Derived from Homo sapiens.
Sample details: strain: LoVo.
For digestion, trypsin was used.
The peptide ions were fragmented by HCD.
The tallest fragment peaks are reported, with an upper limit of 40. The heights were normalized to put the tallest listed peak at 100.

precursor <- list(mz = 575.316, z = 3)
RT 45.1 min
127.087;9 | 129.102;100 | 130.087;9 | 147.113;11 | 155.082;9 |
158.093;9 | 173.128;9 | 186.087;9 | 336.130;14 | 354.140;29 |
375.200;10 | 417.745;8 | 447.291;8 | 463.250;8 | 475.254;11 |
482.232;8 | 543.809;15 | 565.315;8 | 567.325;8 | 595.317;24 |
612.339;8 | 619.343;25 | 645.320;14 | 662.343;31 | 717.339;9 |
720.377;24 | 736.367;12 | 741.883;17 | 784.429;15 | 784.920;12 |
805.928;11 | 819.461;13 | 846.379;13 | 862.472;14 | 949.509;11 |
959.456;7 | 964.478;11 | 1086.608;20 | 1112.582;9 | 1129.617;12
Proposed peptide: (carb)-IKSEHPGLSIGDTAKK
Posterior probability: 99%
Modified residues: carbamylation on the N-terminus | Chemical formula: C74H126N22O25 | Calculated monoisotopic mass: 1722.9264 Da | Backbone bonds with an ion: 8 of 15 | Protein's organism: Homo sapiens | Measured neutral mass: 1722.926 Da | Order not fixed by the main ion series: S3-E4, P6-L8, S9-I10, G11-D12, T13-K15
Identified fragments: 127.09: PG-CO internal; 129.10: a1+; 130.09: y1-NH3+; 147.11: y1+; 155.08: PG internal; 336.13: SEH-H2O internal; 354.14: SEH internal; 447.29: y4+; 482.23: KSEH internal; 543.81: y11++; 612.34: y12++; 619.34: y6+; 720.38: y14++; 784.43: y15++; 819.46: y8+; 862.47: parent++; 1086.61: y11+